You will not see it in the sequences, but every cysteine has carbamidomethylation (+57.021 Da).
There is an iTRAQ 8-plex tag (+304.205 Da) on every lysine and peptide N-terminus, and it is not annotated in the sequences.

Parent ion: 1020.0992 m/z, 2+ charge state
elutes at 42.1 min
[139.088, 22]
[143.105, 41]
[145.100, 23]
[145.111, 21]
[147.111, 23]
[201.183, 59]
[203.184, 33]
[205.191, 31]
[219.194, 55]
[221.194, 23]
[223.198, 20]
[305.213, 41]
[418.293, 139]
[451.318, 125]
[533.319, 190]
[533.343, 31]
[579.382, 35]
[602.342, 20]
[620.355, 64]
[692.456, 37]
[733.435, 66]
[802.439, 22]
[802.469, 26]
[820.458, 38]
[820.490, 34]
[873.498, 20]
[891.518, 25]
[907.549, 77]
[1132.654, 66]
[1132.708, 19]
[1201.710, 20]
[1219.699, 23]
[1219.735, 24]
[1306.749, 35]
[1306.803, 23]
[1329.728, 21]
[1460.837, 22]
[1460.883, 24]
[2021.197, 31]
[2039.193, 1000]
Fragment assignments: 305.21 [intact tag], 418.29 [b1], 451.32 [y1], 533.32 [b2], 579.38 [y2], 602.34 [b3-H2O], 620.36 [b3], 692.46 [y3], 733.44 [b4], 802.44 [y12-H2O++], 802.47 [b5-H2O], 820.46 [b5], 873.50 [b6-H2O], 891.52 [b6], 907.55 [y5], 1132.65 [b8], 1201.71 [y8-H2O], 1219.70 [b9], 1219.74 [y8], 1306.75 [y9], 1329.73 [b10-H2O], 1460.84 [b11], 2039.19 [precursor]
Interpretation: IDSLSAQLSQLQK - high
Mods: only the fixed ones
Chemical formula: C75[13C]14H155N23[15N]2O28
Calculated monoisotopic mass: 2038.1884 Da
Precursor mass error: -2.2 ppm
Share of listed intensity explained: 81%
Source protein: Lamin A/C (LMNA, A0ABI7X951)
Position in protein: 299-311
Organism: Felis catus
Residues the ladder does not order: Q7-L8

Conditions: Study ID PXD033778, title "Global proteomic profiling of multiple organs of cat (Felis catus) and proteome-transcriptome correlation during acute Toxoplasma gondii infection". The sample is from Felis catus. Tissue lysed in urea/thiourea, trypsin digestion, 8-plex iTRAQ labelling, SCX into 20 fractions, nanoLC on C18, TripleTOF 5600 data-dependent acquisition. The sample: time: 7 days post-infection. Proteolytic enzyme: trypsin. The spectra were recorded on TripleTOF 5600.